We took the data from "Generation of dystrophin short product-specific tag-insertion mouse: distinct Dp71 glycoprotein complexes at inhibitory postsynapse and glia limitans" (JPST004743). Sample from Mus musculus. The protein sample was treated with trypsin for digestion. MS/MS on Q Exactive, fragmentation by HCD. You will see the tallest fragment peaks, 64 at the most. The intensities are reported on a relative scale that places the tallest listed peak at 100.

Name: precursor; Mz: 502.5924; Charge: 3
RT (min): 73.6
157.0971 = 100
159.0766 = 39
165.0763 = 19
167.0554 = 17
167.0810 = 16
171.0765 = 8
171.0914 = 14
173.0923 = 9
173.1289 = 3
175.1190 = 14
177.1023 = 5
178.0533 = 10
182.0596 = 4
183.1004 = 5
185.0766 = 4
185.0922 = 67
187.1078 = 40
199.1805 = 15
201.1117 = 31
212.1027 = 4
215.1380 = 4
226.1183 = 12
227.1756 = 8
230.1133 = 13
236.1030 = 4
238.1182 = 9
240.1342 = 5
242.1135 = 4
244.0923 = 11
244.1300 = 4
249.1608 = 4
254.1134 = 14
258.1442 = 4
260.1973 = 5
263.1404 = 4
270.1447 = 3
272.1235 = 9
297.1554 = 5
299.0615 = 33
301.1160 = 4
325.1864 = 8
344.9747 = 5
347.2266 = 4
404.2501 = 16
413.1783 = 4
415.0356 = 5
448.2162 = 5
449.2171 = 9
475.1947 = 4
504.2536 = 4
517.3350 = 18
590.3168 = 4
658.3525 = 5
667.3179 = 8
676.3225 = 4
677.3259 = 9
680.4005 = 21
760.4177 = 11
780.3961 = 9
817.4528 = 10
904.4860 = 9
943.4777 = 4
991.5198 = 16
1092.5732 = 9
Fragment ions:
a2 157.0971
int SA 159.0766
b2-H2O 167.0810
int AT 173.0923
b2 185.0922
int SAA-H2O 212.1027
int SAA 230.1133
int LGS-H2O 240.1342
a3 244.1300
b3-H2O 254.1134
int LGS 258.1442
y2 260.1973
b3 272.1235
y3 347.2266
y4 404.2501
int TSSH 413.1783
int SSHY 475.1947
y5 517.3350
y6 680.4005
y7 817.4528
y8 904.4860
y9 991.5198
y10 1092.5732
Ranked matches:
- SPSAATSSHYLGSLK	99%
Explained intensity: 51%; Bonds covered: 11 of 14; From protein: Microtubule-associated protein 9 (Map9, Q3TRR0); Protein positions: 389-403; Organism: Mus musculus; Order not shown by the fragments: S1-P2, L14-K15